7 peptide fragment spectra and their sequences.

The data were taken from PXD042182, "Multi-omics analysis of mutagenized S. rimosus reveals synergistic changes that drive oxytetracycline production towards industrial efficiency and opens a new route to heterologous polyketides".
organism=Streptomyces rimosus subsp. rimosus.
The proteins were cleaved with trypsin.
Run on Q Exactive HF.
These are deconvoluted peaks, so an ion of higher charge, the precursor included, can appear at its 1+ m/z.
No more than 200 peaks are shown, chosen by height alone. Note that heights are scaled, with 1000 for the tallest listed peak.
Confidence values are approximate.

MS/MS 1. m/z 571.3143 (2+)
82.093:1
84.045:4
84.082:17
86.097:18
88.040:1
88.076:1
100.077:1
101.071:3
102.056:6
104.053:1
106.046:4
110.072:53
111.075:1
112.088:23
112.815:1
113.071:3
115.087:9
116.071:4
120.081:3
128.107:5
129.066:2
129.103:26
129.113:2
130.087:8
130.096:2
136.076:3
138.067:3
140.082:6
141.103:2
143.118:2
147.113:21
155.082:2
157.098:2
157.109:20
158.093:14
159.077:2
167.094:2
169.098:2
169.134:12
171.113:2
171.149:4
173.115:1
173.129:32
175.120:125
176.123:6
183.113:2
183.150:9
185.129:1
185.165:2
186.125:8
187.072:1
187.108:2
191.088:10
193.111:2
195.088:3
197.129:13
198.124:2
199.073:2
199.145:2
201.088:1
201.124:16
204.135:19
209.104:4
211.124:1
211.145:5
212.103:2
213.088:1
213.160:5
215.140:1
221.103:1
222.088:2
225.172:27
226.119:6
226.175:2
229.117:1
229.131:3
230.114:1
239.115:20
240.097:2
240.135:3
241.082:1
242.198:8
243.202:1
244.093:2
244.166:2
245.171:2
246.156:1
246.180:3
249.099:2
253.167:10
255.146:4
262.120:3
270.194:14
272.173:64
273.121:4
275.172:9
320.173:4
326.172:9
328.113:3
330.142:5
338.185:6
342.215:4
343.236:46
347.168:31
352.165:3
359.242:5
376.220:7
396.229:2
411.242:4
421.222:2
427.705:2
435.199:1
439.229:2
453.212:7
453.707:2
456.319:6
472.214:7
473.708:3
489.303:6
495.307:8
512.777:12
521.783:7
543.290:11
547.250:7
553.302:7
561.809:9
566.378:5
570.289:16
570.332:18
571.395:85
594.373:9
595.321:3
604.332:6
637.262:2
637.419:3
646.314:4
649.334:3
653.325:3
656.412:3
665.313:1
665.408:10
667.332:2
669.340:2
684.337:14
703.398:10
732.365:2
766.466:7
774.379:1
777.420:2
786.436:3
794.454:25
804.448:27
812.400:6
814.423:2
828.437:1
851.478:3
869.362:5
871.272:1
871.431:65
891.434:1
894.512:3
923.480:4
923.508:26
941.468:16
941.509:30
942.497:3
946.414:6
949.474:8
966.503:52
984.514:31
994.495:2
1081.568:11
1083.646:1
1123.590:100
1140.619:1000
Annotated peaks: 84.08 immonium K-17; 86.10 immonium L/I; 88.04 immonium D; 110.07 immonium H; 111.08 immonium H isotope; 129.10 y1-18; 130.09 y1-17; 147.11 y1; 173.13 a2; 183.11 b2-18; 186.13 y2-18; 187.11 y2-17; 201.12 b2; 204.14 y2; 275.17 y3; 320.17 b3-18; 338.19 b3; 376.22 y4; 421.22 b4-18; 439.23 b4; 489.30 y5; 512.78 y10-18^2+; 521.78 y10^2+; 604.33 y6; 653.33 b6; 703.40 y7; 786.44 y8-18; 804.45 y8; 941.51 y9
Suggested sequence: VTHTVDLTAGK (high)
Share of listed intensity explained: 14%
Looks chimeric with: RLPQVAEGDR, charge 2, m/z 570.81; its peaks: 175.12 y1; 270.19 b2; 347.17 y3; 495.31 b4; 547.25 y5; 594.37 b5; 646.31 y6; 665.41 b6; 774.38 y7; 794.45 b7; 851.48 b8; 871.43 y8; 966.50 b9; 984.51 y9

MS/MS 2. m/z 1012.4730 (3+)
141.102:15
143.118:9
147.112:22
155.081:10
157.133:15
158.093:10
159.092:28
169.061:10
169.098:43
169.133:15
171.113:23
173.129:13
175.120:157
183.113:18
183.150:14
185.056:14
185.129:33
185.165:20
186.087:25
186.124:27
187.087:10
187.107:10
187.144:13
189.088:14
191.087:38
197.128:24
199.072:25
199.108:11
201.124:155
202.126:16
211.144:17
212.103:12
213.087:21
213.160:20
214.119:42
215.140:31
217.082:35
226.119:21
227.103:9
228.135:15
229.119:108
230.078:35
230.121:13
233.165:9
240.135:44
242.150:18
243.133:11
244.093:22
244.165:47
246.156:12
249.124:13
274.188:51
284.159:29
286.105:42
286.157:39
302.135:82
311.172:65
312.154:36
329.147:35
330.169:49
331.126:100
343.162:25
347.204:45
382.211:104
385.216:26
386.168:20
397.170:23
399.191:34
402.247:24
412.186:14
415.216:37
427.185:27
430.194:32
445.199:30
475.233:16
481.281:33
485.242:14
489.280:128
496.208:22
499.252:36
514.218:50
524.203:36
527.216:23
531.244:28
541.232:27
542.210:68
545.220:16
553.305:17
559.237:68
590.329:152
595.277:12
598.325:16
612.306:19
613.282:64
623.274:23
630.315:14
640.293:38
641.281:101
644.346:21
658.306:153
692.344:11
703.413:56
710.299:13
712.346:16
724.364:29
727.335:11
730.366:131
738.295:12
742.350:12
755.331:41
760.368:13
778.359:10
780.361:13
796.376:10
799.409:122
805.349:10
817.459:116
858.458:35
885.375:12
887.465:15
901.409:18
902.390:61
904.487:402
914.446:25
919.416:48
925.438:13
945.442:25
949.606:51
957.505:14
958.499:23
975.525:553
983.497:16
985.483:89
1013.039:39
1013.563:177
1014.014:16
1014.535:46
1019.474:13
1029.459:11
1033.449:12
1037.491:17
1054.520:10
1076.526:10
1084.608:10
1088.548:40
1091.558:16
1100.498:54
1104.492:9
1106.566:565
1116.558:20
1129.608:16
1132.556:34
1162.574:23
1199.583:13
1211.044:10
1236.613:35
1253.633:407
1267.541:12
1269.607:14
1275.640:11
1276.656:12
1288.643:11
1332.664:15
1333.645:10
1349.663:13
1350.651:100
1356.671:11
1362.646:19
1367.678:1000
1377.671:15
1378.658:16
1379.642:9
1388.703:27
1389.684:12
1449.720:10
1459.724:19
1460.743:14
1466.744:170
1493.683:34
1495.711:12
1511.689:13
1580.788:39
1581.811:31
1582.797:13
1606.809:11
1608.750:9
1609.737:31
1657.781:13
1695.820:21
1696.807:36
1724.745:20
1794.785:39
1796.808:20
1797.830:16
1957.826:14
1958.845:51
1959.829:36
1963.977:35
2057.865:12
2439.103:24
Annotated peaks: 157.13 a2; 158.09 y1-17; 175.12 y1; 185.13 b2; 246.16 y2; 347.20 y3; 445.20 y4-17; 499.25 b5; 598.33 b6; 644.35 y6-18; 799.41 y7; 914.45 y8; 985.48 y9; 1100.50 y10; 1199.58 y11; 1211.04 y23-17^2+; 1362.65 y12; 1493.68 y13; 1794.79 y16; 1957.83 y17
Suggested sequence: LAANEVPAAAAVYADDMYVDADHSLDTAR (high)
Share of listed intensity explained: 9%

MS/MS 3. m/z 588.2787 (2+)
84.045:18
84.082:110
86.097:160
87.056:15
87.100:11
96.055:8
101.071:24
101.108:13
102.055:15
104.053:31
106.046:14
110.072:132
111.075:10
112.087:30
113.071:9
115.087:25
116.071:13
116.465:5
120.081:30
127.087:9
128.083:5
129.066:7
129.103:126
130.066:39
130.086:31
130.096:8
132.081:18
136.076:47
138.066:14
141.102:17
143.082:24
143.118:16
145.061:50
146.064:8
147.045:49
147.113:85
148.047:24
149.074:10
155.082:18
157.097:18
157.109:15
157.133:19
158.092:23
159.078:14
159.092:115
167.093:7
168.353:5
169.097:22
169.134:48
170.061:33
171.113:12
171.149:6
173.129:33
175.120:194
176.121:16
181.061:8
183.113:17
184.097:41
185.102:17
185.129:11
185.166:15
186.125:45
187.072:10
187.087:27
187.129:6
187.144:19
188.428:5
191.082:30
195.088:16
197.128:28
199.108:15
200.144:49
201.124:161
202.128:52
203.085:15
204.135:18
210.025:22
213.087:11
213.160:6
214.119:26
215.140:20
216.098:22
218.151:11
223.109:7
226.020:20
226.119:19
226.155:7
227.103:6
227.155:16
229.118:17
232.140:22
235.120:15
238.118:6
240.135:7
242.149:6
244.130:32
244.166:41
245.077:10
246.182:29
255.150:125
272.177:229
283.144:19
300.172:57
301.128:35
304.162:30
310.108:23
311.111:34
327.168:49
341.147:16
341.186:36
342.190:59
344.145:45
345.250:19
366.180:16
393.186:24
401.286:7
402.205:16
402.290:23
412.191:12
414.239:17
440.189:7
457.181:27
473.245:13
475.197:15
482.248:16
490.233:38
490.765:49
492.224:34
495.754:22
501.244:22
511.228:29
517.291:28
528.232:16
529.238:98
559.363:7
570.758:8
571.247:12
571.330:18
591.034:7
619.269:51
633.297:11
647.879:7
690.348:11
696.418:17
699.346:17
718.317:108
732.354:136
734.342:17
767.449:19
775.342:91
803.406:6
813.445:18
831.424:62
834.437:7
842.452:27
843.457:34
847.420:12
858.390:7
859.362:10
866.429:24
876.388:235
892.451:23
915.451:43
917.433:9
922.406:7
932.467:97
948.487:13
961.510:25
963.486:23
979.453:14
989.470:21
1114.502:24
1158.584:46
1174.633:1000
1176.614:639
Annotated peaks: 84.05 immonium E-18; 84.08 immonium K-17; 86.10 immonium L/I; 87.06 immonium N; 87.10 immonium L/I isotope; 101.11 immonium K; 102.06 immonium E; 129.10 y1-18; 130.09 y1-17; 147.11 y1; 159.09 immonium W; 201.12 y2-17; 202.13 y2-17 isotope; 218.15 y2; 272.18 a2; 300.17 b2; 341.15 int. PEN; 475.20 y4-17; 492.22 y4; 718.32 y6; 775.34 y7; 858.39 y8-18; 859.36 y8-17; 876.39 y8; 989.47 y9
Suggested sequence: WLTGPENC(+57.02)AK (very high)
Share of listed intensity explained: 25%

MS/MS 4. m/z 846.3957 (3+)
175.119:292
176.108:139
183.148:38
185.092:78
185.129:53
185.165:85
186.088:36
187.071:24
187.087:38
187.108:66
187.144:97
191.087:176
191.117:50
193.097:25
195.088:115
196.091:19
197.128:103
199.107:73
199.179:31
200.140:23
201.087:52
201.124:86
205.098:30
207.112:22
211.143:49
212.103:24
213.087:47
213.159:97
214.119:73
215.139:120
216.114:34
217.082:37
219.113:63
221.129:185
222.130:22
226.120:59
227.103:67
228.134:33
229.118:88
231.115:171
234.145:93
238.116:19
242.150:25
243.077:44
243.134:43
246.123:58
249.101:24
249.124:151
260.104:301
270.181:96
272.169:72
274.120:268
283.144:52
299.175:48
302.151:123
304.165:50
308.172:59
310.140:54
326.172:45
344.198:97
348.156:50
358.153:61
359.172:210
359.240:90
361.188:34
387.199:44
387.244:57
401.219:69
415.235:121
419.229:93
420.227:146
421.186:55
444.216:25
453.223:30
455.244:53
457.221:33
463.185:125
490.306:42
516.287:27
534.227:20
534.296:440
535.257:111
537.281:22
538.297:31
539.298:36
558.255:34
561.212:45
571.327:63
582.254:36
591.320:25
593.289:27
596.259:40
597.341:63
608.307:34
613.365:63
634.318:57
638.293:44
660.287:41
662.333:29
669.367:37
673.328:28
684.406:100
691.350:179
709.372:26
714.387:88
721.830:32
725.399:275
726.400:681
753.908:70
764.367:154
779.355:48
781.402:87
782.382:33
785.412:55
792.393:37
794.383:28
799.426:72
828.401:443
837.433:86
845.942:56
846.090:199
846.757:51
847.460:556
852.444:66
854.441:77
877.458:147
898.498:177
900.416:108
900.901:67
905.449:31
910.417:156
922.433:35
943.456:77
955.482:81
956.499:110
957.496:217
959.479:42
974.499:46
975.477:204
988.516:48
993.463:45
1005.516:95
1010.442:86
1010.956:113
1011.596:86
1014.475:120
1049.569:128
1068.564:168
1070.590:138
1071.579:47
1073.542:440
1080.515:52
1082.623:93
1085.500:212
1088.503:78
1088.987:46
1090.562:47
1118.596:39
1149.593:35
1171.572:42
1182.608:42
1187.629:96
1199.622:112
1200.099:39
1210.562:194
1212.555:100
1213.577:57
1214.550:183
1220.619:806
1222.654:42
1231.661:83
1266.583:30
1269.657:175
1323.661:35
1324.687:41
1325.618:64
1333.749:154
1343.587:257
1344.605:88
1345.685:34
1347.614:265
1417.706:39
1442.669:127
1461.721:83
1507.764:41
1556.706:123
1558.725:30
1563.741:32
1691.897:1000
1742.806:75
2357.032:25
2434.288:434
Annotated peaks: 214.12 int. GVG; 221.13 a2; 222.13 a2 isotope; 231.12 b2-18; 234.15 y2; 249.12 b2; 270.18 int. LGV; 344.20 b3-18; 358.15 int. GWN; 401.22 b4-18; 419.23 b4; 420.23 y3; 457.22 int. GWNV; 535.26 y4; 634.32 y5; 673.33 y6-18; 691.35 y6; 721.83 y13^2+; 828.40 y7; 900.42 y16^2+; 993.46 b19-17^2+; 1010.44 y18^2+; 1014.48 y9; 1085.50 y10; 1088.50 y20^2+; 1214.55 y11; 1323.66 b12; 1343.59 y12; 1442.67 y13; 1556.71 y14; 1742.81 y15
Suggested sequence: FTLGVGYGWNVEEAADHGVDWSK (very high)
Share of listed intensity explained: 19%

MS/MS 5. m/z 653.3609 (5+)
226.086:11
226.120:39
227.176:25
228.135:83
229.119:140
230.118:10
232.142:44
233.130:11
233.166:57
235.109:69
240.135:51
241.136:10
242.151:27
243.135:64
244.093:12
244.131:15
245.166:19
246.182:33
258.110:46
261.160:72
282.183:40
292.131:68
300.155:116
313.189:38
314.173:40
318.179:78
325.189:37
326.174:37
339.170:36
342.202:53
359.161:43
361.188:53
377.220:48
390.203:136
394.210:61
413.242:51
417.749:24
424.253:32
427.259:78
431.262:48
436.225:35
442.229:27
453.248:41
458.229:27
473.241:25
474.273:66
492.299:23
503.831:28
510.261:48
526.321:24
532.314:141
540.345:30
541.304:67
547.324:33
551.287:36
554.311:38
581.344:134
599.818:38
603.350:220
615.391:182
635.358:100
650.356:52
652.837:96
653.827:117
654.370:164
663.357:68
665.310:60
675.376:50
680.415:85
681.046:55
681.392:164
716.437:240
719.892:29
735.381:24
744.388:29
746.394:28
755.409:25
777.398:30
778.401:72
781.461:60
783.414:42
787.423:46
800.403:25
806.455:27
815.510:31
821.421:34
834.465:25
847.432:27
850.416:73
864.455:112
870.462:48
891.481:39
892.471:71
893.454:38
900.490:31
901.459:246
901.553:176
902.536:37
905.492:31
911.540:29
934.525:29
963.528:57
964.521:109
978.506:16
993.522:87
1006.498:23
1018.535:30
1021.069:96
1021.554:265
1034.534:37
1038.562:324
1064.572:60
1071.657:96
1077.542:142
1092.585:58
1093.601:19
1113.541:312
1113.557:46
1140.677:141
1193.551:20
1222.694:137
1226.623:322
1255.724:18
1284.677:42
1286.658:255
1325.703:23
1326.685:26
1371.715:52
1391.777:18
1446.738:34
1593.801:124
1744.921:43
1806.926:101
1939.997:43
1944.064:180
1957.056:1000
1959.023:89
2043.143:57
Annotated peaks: 226.12 b5-17^2+; 228.14 int. AGV; 240.14 b2-17; 244.13 int. TAA; 258.11 int. AAD; 282.18 int. IAP; 318.18 y3; 325.19 int. GPGL; 326.17 int. PDL; 359.16 int. TAAD; 394.21 b4-17; 417.75 b9-18^2+; 431.26 y4; 532.31 y5; 551.29 int. PPAGVE; 581.34 b6; 603.35 y6; 680.42 b7; 681.05 y20^3+; 716.44 y7; 781.46 b8; 815.51 y8; 963.53 y19-18^2+; 1021.07 y20^2+; 1021.55 b11-17; 1038.56 b11; 1140.68 y11; 1222.69 b13; 1391.78 y13; 1944.06 y19
Suggested sequence: KQGPGLVTAADIAPPAGVEVHNPDLVLATLNGK (high)
Share of listed intensity explained: 27%

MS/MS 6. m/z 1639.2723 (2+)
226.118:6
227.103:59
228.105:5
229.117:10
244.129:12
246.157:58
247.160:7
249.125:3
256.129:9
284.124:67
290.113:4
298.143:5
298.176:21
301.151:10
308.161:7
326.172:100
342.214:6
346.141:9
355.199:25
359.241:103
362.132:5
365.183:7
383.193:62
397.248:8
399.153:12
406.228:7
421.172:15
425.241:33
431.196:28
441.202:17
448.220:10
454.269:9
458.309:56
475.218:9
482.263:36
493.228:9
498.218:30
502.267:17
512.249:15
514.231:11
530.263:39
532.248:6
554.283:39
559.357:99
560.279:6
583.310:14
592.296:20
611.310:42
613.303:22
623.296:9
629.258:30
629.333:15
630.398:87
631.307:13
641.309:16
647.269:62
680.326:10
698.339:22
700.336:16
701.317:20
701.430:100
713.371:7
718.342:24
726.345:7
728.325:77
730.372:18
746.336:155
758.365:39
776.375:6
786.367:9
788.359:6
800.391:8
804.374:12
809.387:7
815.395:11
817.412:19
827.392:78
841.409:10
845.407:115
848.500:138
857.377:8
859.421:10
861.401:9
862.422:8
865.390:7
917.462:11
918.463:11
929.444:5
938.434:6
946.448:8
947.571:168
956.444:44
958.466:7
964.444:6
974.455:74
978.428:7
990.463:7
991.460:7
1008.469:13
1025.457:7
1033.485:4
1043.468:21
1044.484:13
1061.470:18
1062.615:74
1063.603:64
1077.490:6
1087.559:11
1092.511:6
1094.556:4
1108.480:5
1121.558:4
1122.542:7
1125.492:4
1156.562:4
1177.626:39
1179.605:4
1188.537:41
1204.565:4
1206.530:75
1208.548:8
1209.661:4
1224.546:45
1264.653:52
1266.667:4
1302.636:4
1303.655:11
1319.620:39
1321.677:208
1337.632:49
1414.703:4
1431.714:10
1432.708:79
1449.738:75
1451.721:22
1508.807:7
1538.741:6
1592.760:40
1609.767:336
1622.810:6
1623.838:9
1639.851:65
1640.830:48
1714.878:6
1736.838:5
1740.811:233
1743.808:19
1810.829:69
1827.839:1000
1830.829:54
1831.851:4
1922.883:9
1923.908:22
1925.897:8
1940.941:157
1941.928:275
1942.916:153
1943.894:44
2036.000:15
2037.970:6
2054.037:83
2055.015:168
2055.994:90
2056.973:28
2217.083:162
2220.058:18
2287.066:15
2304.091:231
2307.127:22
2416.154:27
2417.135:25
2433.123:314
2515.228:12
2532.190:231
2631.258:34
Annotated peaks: 226.12 int. AAT-18; 227.10 int. PE; 228.11 int. PE isotope; 229.12 int. EV; 244.13 int. AAT; 246.16 y2; 247.16 y2 isotope; 249.13 int. TF; 284.12 int. GPE; 308.16 int. PEV-18; 326.17 int. PEV; 342.21 y3-17; 346.14 b3-18; 359.24 y3; 383.19 int. GPEV; 421.17 b4; 425.24 int. PEVV; 431.20 int. FGPE; 458.31 y4; 493.23 int. ESYI; 554.28 int. PEVVE; 559.36 y5; 629.26 b6-18; 630.40 y6; 647.27 b6; 701.43 y7; 718.34 a7; 728.33 b7-18; 746.34 b7; 817.41 a8; 827.39 b8-18; 845.41 b8; 848.50 y8; 946.45 a9; 947.57 y9; 956.44 b9-18; 974.46 b9; 1033.49 a10; 1043.47 b10-18; 1061.47 b10; 1177.63 y11; 1206.53 b11-18; 1224.55 b11; 1264.65 y12; 1303.66 y13-18; 1319.62 b12-18; 1321.68 y13; 1337.63 b12; 1431.71 y14-18; 1432.71 b13-18; 1449.74 y14; 1609.77 y15; 1740.81 y16; 1827.84 y17; 1923.91 y18-17; 1940.94 y18; 2036.00 y19-18; 2217.08 y20; 2287.07 y21-17; 2304.09 y21; 2433.12 y22; 2532.19 y23; 2631.26 y24
Suggested sequence: DTFGPEVVESYIISMC(+57.02)QGSDDVFAATVLAR (very high)
Share of listed intensity explained: 69%

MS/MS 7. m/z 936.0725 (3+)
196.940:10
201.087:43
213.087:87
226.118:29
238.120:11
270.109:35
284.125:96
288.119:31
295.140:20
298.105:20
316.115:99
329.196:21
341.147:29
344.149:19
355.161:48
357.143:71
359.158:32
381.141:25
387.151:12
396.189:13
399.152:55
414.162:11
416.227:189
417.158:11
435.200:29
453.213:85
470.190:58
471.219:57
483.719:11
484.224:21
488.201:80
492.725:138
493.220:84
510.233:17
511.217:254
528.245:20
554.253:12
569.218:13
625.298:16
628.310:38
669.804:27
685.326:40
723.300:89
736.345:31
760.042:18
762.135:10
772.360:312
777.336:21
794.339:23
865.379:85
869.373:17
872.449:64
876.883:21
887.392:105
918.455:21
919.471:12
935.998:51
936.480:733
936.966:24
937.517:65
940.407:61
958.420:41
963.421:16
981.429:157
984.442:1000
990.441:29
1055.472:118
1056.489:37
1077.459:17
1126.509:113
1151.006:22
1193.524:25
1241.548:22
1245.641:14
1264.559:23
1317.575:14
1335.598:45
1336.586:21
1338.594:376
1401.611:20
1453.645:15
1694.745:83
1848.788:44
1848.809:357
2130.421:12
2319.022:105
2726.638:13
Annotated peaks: 201.09 b2; 213.09 int. DP; 226.12 int. APG; 270.11 int. GPD; 284.13 int. PDA; 288.12 a3; 298.11 b3-18; 316.12 b3; 329.20 y3; 355.16 int. PDAA; 357.14 int. PGSD; 359.16 a4; 387.15 b4; 396.19 int. PGPGS; 399.15 int. DPDA; 416.23 y4; 435.20 y9-18^2+; 470.19 b5-18; 471.22 int. PGTGSA; 483.72 y10-18^2+; 488.20 b5; 492.73 y10^2+; 511.22 int. PGPGSD; 528.25 y11^2+; 628.31 y6; 669.80 y14^2+; 685.33 y7; 772.36 y8; 869.37 b10-18; 887.39 b10; 940.41 b11-18; 958.42 b11; 984.44 y10; 1055.47 b12; 1126.51 y12; 1151.01 y26-18^2+; 1241.55 y13; 1335.60 b16-18; 1338.59 y14; 1453.65 y15; 1694.75 y18; 1848.81 y20; 2319.02 y26
Suggested sequence: AEDATPGTGSAPGPGSDPDAAPDSGPDSGPR (very high)
Share of listed intensity explained: 68%